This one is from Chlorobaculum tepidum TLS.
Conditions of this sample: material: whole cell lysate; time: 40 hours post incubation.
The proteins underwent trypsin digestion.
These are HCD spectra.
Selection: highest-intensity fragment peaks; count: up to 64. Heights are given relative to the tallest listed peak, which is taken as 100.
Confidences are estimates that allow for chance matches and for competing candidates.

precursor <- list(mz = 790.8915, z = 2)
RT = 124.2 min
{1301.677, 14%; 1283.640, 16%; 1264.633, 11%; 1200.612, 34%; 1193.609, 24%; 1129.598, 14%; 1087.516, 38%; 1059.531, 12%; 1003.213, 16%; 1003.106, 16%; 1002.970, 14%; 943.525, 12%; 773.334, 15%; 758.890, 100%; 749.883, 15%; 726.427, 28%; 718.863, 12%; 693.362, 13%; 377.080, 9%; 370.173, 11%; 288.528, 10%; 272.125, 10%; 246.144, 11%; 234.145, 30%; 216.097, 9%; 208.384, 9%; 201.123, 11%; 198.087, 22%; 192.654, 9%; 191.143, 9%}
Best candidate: GSATAWLRDELM[+15.9949]SK
ID confidence: high
Chemical formula: C67H109N19O23S
Monoisotopic mass: 1579.7664 Da
Matched intensity: 52%
Bond coverage: 5 of 13
Precursor neutral mass: 1579.768 Da
Residues whose order the peaks leave open: G1-S2, A5-E10, L11-M12, S13-K14
Ions assigned: 758.89 (parent-CH4SO++); 1087.52 (b10+); 234.15 (y2+); 198.09 (b3-H2O+); 1283.64 (b12-CH4SO+); 1301.68 (y11-CH4SO+); 1129.60 (y9-CH4SO+); 718.86 (y12++); 943.53 (y8-CH4SO+); 1264.63 (y10+); 370.17 (b5-H2O+); 216.10 (b3+)